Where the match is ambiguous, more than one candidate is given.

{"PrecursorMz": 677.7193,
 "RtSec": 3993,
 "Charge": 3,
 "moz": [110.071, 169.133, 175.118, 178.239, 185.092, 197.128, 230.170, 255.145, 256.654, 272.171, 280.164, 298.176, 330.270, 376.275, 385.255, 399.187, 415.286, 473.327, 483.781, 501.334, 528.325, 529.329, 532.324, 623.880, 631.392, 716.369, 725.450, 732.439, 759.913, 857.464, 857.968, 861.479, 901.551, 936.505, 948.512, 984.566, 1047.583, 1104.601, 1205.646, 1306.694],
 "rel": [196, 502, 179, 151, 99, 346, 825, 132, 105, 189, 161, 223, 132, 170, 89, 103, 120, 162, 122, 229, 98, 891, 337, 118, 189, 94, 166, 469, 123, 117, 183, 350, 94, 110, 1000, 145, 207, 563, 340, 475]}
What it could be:
1) NGK[+229.1629]PVTTGVSETVFLPR: confident, 99%
Elemental formula: C88[13C]4H152N23[15N]O27
Matched intensity: 81%
Bond coverage: 13 of 16
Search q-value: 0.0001
Observed mass: 2030.136 Da
Ions assigned: 948.512 = y8; 529.329 = b3; 230.170 = intact tag; 1104.601 = y10; 169.133 = internal PV-CO; 1306.694 = y12; 732.439 = y6; 861.479 = y7; 197.128 = internal PV; 1205.646 = y11; 532.324 = y4; 501.334 = a3; 298.176 = internal PVT; 1047.583 = y9; 272.171 = y2; 631.392 = y5; 175.118 = y1; 725.450 = b5; 280.164 = internal PVT-H2O; 984.566 = b8; 255.145 = y2-NH3; 483.781 = b8-H2O²⁺; 415.286 = internal GK[+229.1629]; 256.654 = b3-NH3²⁺; 385.255 = y3

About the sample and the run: Taxon: Felis catus. The sample: material: kidney medulla. Protein cleavage by trypsin. Run on Orbitrap Fusion Lumos.